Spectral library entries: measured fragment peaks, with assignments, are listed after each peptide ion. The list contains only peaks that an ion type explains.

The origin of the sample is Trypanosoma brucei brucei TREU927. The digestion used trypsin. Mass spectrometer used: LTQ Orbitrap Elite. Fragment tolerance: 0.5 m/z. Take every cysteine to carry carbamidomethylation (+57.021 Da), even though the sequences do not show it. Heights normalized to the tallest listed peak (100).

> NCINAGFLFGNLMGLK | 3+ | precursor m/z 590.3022
247.14:14 = a2
260.20:15 = y2
317.18:61 = y3
440.48:98 = y8^2
445.74:69 = b8^2
448.22:39 = y4
496.83:74 = y9^2
519.37:78 = b9^2
547.87:12 = b10^2
570.37:23 = y10^2
573.29:11 = b5
661.44:53 = b12^2
675.49:36 = y6
726.90:43 = b13^2
732.46:93 = y7
747.85:22 = y14^2
755.38:12 = b14^2
777.40:87 = b7
778.47:14 = b7 13C
803.01:17 = b15-18^2
812.11:63 = b15^2
879.66:100 = y8
880.72:48 = y8 13C
890.48:86 = b8
891.46:45 = b8 13C
P(correct): 0.99

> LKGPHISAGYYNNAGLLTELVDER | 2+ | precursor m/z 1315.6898
515.49:29 = b5-18
631.37:21 = y5
760.53:26 = y6
861.45:60 = y7
862.40:15 = y7 13C
996.56:18 = a10
1144.70:47 = y10
1145.71:27 = y10 13C
1166.99:55 = y21^2
1195.46:93 = y22^2
1215.67:16 = y11
1329.82:20 = y12
1443.90:49 = y13
1444.86:37 = y13 13C
1486.94:44 = b14
1487.79:17 = b14 13C
1606.88:33 = y14
1607.97:37 = y14 13C
1656.92:28 = b16
1769.93:48 = y15
1770.89:29 = y15 13C
1827.04:68 = y16
1827.97:37 = y16 13C
1854.11:18 = b18-17
1897.95:73 = y17
1898.78:22 = y17 13C
1968.07:18 = y18-17
1984.97:78 = y18
1986.07:100 = y18 13C
P(correct): 0.90